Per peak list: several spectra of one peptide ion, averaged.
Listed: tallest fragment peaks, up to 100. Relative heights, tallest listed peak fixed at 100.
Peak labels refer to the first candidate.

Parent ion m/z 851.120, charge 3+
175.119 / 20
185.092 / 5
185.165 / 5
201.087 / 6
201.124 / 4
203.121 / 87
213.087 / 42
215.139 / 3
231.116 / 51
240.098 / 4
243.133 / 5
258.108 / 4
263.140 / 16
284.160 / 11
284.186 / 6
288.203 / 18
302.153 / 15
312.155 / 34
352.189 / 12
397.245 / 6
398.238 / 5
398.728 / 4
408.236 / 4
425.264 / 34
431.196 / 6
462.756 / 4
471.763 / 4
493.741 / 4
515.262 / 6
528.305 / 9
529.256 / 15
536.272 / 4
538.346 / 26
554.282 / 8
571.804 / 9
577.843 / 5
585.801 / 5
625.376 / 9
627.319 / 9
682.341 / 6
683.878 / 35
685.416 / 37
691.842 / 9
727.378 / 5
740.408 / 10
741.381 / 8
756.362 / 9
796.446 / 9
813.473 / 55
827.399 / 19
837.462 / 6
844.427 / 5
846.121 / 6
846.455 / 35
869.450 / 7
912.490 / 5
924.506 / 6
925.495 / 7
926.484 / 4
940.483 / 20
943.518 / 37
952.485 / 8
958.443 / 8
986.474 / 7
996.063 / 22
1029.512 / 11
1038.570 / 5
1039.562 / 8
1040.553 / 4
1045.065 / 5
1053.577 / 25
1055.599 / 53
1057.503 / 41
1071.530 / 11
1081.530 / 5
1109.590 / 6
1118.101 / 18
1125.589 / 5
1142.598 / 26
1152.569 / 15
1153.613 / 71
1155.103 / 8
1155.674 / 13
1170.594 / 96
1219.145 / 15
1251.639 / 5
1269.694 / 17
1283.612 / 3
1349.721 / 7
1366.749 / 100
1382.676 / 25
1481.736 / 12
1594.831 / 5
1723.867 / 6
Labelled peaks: y1 at 175.119, y2 at 288.203, int PDV at 312.155, y6-NH3^2 at 398.728, y3-NH3 at 408.236, y3 at 425.264, y7-H2O^2 at 462.756, y7^2 at 471.763, y8^2 at 528.305, y4 at 538.346, int PDVLE at 554.282, y9^2 at 577.843, int PDVLEQ at 682.341, y11^2 at 683.878, y5 at 685.416, y6-NH3 at 796.446, y6 at 813.473, y7-H2O at 924.506, y7-NH3 at 925.495, y7-NH3 isotope at 926.484, y17^2 at 996.063, y8-NH3 at 1038.570, y8 at 1055.599, y10 at 1269.694, y11-NH3 at 1349.721, y11 at 1366.749
Rank 1: VM[Oxidation]AENGRLNALPDVLEQFIHLR
Reliability: almost certain
PTMs: oxidation on M2
Calculated monoisotopic mass: 2550.3377 Da
Matched intensity: 35%
Bond coverage: 12 of 21
Protein match: ATP synthase subunit delta (atpH, P0ABA4)
Residues: 79-100
Species: Escherichia coli
Order taken from the database: V1-N5, G6-L11

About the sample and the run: Organism(s): Escherichia coli. Fragmentation | HCD.